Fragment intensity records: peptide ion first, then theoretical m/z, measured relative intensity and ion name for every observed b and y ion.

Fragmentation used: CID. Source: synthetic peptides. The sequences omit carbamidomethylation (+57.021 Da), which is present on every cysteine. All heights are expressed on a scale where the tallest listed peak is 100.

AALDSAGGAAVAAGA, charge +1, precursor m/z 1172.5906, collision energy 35
pk 371.193 1 b4
pk 388.219 1 y5
pk 459.256 1 y6
pk 529.262 3 b6
pk 530.293 6 y7
pk 586.283 1 b7
pk 587.315 1 y8
pk 643.305 2 b8
pk 644.336 3 y9
pk 714.342 5 b9
pk 715.373 1 y10
pk 785.379 10 b10
pk 802.405 3 y11
pk 884.447 20 b11
pk 917.432 2 y12
pk 955.484 60 b12
pk 1026.521 96 b13
pk 1030.516 1 y13
pk 1083.543 100 b14
pk 1101.553 26 y14

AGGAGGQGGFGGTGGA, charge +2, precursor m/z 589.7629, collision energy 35
pk 186.087 4 b3
pk 204.098 15 y3
pk 257.124 12 b4
pk 305.146 13 y4
pk 314.146 8 b5
pk 362.167 19 y5
pk 371.167 9 b6
pk 419.188 89 y6
pk 499.226 65 b7
pk 556.247 21 b8
pk 566.257 34 y7
pk 613.269 16 b9
pk 623.278 32 y8
pk 680.300 100 y9
pk 760.337 95 b10
pk 808.358 12 y10
pk 817.359 28 b11
pk 865.380 18 y11
pk 874.380 21 b12
pk 922.401 41 y12
pk 975.428 58 b13
pk 993.438 5 y13
pk 1032.449 37 b14
pk 1050.460 1 y14
pk 1089.471 6 b15
pk 1107.481 1 y15

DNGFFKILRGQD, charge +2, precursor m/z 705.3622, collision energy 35
pk 230.077 1 b2
pk 262.103 2 y2
pk 287.099 2 b3
pk 319.125 2 y3
pk 351.201 1 y6(2+)
pk 355.169 1 b6(2+)
pk 415.248 1 y7(2+)
pk 434.167 2 b4
pk 468.253 2 b8(2+)
pk 475.226 11 y4
pk 488.782 4 y8(2+)
pk 546.303 9 b9(2+)
pk 562.317 4 y9(2+)
pk 581.235 8 b5
pk 588.310 24 y5
pk 590.827 21 y10(2+)
pk 638.844 25 b11(2+)
pk 647.849 100 y11(2+)
pk 701.394 2 y6
pk 709.330 1 b6
pk 822.414 8 b7
pk 829.489 17 y7
pk 935.499 3 b8
pk 976.557 19 y8
pk 1091.600 2 b9
pk 1123.626 1 y9
pk 1148.621 5 b10
pk 1180.647 1 y10
pk 1276.680 1 b11

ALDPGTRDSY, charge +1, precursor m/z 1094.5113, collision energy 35
pk 384.140 1 y3
pk 454.230 1 b5
pk 540.241 1 y4
pk 555.277 1 b6
pk 641.289 1 y5
pk 698.310 1 y6
pk 711.378 1 b7
pk 795.363 100 y7
pk 826.405 1 b8
pk 910.390 1 y8
pk 913.437 1 b9
pk 1023.474 1 y9

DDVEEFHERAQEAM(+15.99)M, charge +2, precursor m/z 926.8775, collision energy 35
pk 297.094 6 y2
pk 330.130 7 b3
pk 368.131 6 y3
pk 436.675 1 b7(2+)
pk 459.172 6 b4
pk 491.210 1 y8(2+)
pk 497.173 3 y4
pk 501.196 1 b8(2+)
pk 559.740 2 y9(2+)
pk 579.247 2 b9(2+)
pk 588.215 7 b5
pk 614.765 7 b10(2+)
pk 625.232 4 y5
pk 633.274 4 y10(2+)
pk 678.794 16 b11(2+)
pk 696.269 4 y6
pk 697.795 7 y11(2+)
pk 735.283 9 b6
pk 743.316 34 b12(2+)
pk 762.316 11 y12(2+)
pk 778.834 90 b13(2+)
pk 811.851 64 y13(2+)
pk 852.352 100 b14(2+)
pk 852.370 100 y7
pk 869.364 18 y14(2+)
pk 872.342 23 b7
pk 981.413 29 y8
pk 1001.385 22 b8
pk 1118.472 39 y9
pk 1157.486 19 b9
pk 1228.523 19 b10
pk 1265.540 20 y10
pk 1356.582 28 b11
pk 1394.583 7 y11
pk 1485.624 21 b12
pk 1523.625 3 y12
pk 1556.661 15 b13
pk 1622.694 1 y13
pk 1703.697 1 b14
pk 1737.721 1 y14

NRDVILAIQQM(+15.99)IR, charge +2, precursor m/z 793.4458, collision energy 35
pk 271.151 34 b2
pk 288.203 25 y2
pk 356.211 5 b6(2+)
pk 386.178 87 b3
pk 435.238 26 y3
pk 438.242 7 y7(2+)
pk 448.272 7 b8(2+)
pk 485.247 17 b4
pk 512.301 15 b9(2+)
pk 551.326 14 y9(2+)
pk 563.297 19 y4
pk 576.330 19 b10(2+)
pk 598.331 46 b5
pk 649.848 17 b11(2+)
pk 658.374 17 y11(2+)
pk 691.356 55 y5
pk 706.390 25 b12(2+)
pk 711.415 100 b6
pk 736.424 15 y12(2+)
pk 782.452 72 b7
pk 804.440 30 y6
pk 875.477 60 y7
pk 895.536 59 b8
pk 988.561 53 y8
pk 1023.595 35 b9
pk 1101.645 26 y9
pk 1151.653 29 b10
pk 1200.713 58 y10
pk 1298.688 17 b11
pk 1315.740 63 y11
pk 1411.773 48 b12

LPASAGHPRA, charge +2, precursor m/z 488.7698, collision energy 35
pk 211.144 6 b2
pk 246.156 2 y2
pk 269.148 1 y5(2+)
pk 282.181 4 b3
pk 304.667 1 y6(2+)
pk 317.669 1 b7(2+)
pk 343.209 28 y3
pk 348.183 4 y7(2+)
pk 366.195 1 b8(2+)
pk 369.213 3 b4
pk 383.701 15 y8(2+)
pk 432.228 100 y9(2+)
pk 440.250 6 b5
pk 444.246 15 b9(2+)
pk 480.268 69 y4
pk 497.272 2 b6
pk 537.289 26 y5
pk 608.326 13 y6
pk 634.331 18 b7
pk 695.358 18 y7
pk 731.383 4 b8
pk 766.395 17 y8
pk 863.448 3 y9